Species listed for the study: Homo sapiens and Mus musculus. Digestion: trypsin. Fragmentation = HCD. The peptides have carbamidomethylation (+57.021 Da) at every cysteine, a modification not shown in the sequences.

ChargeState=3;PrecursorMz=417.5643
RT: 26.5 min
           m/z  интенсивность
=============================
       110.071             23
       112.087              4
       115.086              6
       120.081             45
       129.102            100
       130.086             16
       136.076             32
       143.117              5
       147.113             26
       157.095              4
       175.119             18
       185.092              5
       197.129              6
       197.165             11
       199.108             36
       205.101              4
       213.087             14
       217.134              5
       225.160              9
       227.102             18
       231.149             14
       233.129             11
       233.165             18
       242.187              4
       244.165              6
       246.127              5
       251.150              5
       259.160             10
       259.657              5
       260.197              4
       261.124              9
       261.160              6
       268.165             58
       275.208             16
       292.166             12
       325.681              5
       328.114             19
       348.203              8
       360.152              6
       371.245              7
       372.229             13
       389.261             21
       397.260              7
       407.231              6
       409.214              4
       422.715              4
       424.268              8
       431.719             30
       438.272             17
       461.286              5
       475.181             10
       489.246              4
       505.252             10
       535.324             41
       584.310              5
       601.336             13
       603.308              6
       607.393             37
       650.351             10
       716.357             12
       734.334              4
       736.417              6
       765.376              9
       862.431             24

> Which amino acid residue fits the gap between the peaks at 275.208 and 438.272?
The gap comes to 163.064. The residue that fits is tyrosine (Y), residue mass 163.063.

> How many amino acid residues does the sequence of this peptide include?
Residues: 10.

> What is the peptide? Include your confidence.
KLFPDDPYKK (high, 99%)

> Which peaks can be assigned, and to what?
ion	m/z
imm F	120.081
y1-H2O	129.102
y1-NH3	130.086
imm Y	136.076
y1	147.113
int(PD-CO)	185.092
int(PD)	213.087
b2-NH3	225.160
int(PY-CO)	233.129
int(LF-CO)	233.165
b2	242.187
int(PY)	261.124
int(LF)	261.160
y4^2	268.165
y2	275.208
b5-H2O^2	292.166
y5^2	325.681
int(PDD)	328.114
b3-H2O	371.245
b3-NH3	372.229
y7-H2O^2	422.715
y7^2	431.719
y3	438.272
int(FPDD)	475.181
y8^2	505.252
y4	535.324
b5-NH3	584.310
b5	601.336
y5	650.351
b6	716.357
y6	765.376
y7	862.431

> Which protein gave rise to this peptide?
Glutathione S-transferase omega-1 (Gsto1, O09131, Mus musculus), residues 101 to 110.